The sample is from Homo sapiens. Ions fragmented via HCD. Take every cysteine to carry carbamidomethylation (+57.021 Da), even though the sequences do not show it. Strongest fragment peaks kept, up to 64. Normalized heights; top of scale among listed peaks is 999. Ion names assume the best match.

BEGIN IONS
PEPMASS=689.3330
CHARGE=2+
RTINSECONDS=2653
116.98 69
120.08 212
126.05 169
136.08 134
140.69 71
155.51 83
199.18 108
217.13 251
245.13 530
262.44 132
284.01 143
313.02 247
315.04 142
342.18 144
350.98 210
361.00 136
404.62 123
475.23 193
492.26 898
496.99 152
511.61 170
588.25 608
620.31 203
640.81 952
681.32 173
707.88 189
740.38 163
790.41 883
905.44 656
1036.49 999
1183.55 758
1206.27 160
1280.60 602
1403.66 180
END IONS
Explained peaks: {"492.26": "y4", "620.31": "y5 +Q", "905.44": "y8 +DGL", "1036.49": "y9 +M", "1183.55": "y10 +F", "1280.60": "y11 +P", "640.81": "y11^2", "342.18": "b3 +PPF", "588.25": "b5 +MD", "475.23": "y4-NH3", "217.13": "int. PF-CO", "245.13": "int. PF", "120.08": "imm(F)", "136.08": "imm(Y)"}
Putative peptide: PPFMDGLQPGYR
How sure: very strong, 99%
Also possible: nothing close
PTMs: none
Chemical formula: C63H92N16O17S
Mass error: -2.4 ppm
Bond coverage: 7 of 11
Taxon: Homo sapiens
Neutral mass: 1376.651 Da
Residues the ladder does not order: G6-L7, P9-R12